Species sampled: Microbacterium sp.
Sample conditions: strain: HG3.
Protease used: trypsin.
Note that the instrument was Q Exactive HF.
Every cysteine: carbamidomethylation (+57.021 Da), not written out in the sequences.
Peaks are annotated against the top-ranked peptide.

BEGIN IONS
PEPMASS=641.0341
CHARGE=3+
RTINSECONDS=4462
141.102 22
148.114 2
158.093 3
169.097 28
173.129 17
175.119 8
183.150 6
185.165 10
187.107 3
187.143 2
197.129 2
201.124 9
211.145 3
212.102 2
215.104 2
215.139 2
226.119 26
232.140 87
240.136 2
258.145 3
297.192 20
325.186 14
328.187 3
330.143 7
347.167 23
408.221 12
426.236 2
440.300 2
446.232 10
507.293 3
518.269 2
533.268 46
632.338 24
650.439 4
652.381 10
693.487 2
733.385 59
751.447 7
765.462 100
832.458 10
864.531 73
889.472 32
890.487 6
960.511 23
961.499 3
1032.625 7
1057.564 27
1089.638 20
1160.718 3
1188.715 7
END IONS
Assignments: {"b7": 765.46, "y2": 232.14, "b8": 864.53, "y7": 733.39, "y5": 533.27, "y9": 889.47, "internal-PA": 169.10, "y11": 1057.56, "internal-PAG": 226.12, "y6": 632.34, "y3": 347.17, "y10": 960.51, "internal-PA-CO": 141.10, "b11": 1089.64, "internal-VT-CO": 173.13, "internal-VPAG": 325.19, "y8-NH3^2+": 408.22, "y4": 446.23, "y8": 832.46, "internal-VT": 201.12, "y1": 175.12, "b10": 1032.63, "y3-NH3": 330.14, "b12": 1188.72, "internal-LP-CO": 183.15, "b6": 650.44, "internal-GVT": 258.15, "internal-IDV": 328.19, "y1-NH3": 158.09, "internal-LP": 211.15, "internal-VS": 187.11, "a12": 1160.72, "internal-PAGVT": 426.24, "b4": 440.30, "internal-DV": 215.10, "internal-VP": 197.13, "internal-GVT-H2O": 240.14}
Matches: {"IGRLPIDVPAGVTVSVDGR": "99%"}
Molecular formula: C84H145N25O26 | Share of listed intensity explained: 91% | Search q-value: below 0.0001 | Protein: Large ribosomal subunit protein uL6 (rplF, A0AAD3X3L4) | Position in protein: 4-22 | Order not fixed by the main ion series: I1-L4, P5-I6